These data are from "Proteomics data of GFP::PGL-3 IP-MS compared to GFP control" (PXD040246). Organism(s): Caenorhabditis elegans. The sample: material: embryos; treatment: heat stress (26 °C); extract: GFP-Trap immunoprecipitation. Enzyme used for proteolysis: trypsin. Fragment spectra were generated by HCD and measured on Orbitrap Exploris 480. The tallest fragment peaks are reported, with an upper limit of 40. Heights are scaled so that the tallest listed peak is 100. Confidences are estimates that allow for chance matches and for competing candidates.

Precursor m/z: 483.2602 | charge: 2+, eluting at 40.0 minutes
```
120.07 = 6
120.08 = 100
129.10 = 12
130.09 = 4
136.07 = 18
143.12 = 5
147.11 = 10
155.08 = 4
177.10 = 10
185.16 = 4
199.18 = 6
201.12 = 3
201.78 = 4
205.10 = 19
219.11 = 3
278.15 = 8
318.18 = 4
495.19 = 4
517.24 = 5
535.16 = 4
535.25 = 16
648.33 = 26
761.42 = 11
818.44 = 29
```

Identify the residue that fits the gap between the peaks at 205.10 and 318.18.
Subtraction gives 113.08, which matches the residue mass of leucine or isoleucine (L/I) (113.08).

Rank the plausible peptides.
FGLIEQMK, 0.99

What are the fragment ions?
147.11 [y1], 278.15 [y2], 535.25 [y4], 648.33 [y5], 761.42 [y6], 818.44 [y7], 205.10 [b2], 318.18 [b3], 129.10 [y1-H2O], 130.09 [y1-NH3], 517.24 [y4-H2O], 177.10 [a2], 120.08 [Imm-F]

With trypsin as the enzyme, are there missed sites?
No, none.

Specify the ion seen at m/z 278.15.
The peak at m/z 278.15 comes from y2, that is, the last 2 residues (MK), charge 1+.

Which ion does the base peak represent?
m/z 120.08 is labelled Imm-F, which refers to the immonium ion of phenylalanine.